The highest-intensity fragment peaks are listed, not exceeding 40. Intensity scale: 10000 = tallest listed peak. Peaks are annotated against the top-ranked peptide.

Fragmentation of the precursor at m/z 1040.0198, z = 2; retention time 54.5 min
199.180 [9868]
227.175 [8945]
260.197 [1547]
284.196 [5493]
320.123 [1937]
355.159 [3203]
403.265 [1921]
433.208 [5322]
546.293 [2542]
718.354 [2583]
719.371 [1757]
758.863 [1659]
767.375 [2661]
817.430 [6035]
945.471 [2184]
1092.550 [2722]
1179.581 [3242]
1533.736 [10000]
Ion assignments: [(260.197, "y2"), (718.354, "y6"), (817.430, "y7"), (1092.550, "y9"), (1179.581, "y10"), (1533.736, "y13"), (767.375, "y13++"), (227.175, "b2"), (284.196, "b3"), (546.293, "b5"), (758.863, "y13-NH3++"), (199.180, "a2"), (320.123, "internal GFD"), (355.159, "internal PEQ"), (433.208, "internal LGFD")]
Leading candidate: ILGFDPEQSFQVEDDVLK
Chance of being right: 99%
Other contenders: n/a
PTMs: none
Calculated monoisotopic mass: 2078.0208 Da
Share of listed intensity explained: 92%
Backbone bonds with an ion: 8 of 17
Source protein: Transketolase (RAM_14275, A0A9R0NVE1)
Residues: 301-318
Precursor neutral mass: 2078.025 Da
Stretches of unproven order: F4-D5, P6-Q8, F10-Q11, E13-V16, L17-K18

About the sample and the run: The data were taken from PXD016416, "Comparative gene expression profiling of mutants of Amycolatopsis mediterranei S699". The material is from Amycolatopsis mediterranei S699. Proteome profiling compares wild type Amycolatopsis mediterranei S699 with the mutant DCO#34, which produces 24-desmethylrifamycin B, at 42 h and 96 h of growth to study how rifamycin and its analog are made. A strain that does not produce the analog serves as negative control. Sample details: material: cells. The digestion used trypsin. Spectrometer: Q Exactive.